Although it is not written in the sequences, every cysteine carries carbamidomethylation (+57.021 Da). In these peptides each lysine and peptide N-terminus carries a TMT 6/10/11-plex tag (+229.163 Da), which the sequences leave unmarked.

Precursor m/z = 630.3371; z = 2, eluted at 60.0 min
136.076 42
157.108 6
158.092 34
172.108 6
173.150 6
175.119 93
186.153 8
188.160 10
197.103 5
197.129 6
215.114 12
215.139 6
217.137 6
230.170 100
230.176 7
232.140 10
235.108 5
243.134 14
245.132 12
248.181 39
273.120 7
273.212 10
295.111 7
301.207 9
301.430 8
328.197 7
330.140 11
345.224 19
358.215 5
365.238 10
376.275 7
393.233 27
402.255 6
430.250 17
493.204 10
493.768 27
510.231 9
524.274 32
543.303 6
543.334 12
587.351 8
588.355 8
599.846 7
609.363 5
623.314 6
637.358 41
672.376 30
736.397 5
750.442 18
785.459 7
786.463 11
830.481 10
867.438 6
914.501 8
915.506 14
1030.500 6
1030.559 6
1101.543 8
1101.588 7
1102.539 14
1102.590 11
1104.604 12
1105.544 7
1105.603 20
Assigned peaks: y1 +R (175.12) | y4 +YGD (510.23) | y5 +L (623.31) | y6 +L (736.40) | y7 +M (867.44) | b1 +Y (393.23) | b2 +M (524.27) | b3 +L (637.36) | b4 +L (750.44) | y1-H2O (157.11) | y1-NH3 (158.09) | y2-NH3 (273.12) | y3-NH3 (330.14) | y4-NH3 (493.20) | a1 (365.24) | a3 (609.36) | internal MLL (358.22) | immonium Y (136.08) | tag ion (230.17)
Leading candidate: YMLLYGDR, confident
Elemental formula: C55[13C]4H91N12[15N]O15S; Share of listed intensity explained: 49%; Source protein: Contactin-associated protein 1 (Cntnap1, O54991); Residues: 101-108; Measured neutral mass: 1258.660 Da; Residues the ladder does not order: Y5-D7
Probably mixed in: AELELELGR, charge 2, m/z 629.86; its peaks: y2 (232.14) | y3 (345.22) | b2 (430.25) | b3 (543.33) | y5 (587.35) | b4 (672.38) | b5 (785.46) | b6 (914.50)

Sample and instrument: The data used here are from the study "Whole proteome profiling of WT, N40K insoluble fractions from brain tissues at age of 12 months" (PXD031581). The sample comes from Mus musculus. The sample: run type: fraction series; material: hippocampus; time: 12 months of age; extract: RIPA-insoluble fraction (8 M urea, 2% SDS); tmt mix: wild type and N40K transgenic; fraction: 30. Proteins were digested with trypsin. Acquisition: HCD on Q Exactive HF.